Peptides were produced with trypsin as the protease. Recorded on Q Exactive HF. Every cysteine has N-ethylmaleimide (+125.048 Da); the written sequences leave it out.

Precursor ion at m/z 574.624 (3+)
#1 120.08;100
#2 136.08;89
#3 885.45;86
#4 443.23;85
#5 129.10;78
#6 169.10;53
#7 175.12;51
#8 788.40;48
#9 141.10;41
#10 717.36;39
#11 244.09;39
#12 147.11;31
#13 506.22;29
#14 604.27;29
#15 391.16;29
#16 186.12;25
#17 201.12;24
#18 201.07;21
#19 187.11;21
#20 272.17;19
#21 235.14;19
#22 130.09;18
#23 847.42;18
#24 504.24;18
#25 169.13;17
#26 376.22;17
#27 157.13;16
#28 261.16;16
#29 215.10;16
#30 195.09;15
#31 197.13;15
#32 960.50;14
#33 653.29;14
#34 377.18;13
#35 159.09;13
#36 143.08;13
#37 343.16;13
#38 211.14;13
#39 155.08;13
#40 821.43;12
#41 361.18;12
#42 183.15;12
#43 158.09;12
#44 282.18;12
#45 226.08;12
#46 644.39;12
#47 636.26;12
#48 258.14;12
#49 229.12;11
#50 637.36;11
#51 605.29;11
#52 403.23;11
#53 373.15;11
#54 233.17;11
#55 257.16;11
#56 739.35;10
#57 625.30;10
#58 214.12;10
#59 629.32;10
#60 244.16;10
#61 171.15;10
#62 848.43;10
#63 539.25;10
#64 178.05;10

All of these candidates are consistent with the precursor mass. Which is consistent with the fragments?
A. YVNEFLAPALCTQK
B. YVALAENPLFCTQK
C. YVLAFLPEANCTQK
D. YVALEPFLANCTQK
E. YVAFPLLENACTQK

Choice A (YVNEFLAPALCTQK).

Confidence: confident
Labelled peaks:
* 120.08 = immonium F
* 129.10 = y1-H2O+
* 130.09 = y1-NH3+
* 136.08 = immonium Y
* 141.10 = AP-CO internal
* 147.11 = y1+
* 169.10 = AP internal
* 186.12 = VN-CO internal
* 214.12 = VN internal
* 226.08 = NE-H2O internal
* 233.17 = FL-CO internal
* 235.14 = a2+
* 244.09 = NE internal
* 257.16 = y2-H2O+
* 258.14 = y2-NH3+
* 261.16 = FL internal
* 282.18 = LAP internal
* 343.16 = VNE internal
* 373.15 = NEF-H2O internal
* 376.22 = y3+
* 377.18 = b3+
* 391.16 = NEF internal
* 443.23 = y7++
* 504.24 = NEFL internal
* 506.22 = b4+
* 604.27 = y4+
* 625.30 = a5+
* 636.26 = b5-NH3+
* 653.29 = b5+
* 717.36 = y5+
* 788.40 = y6+
* 885.45 = y7+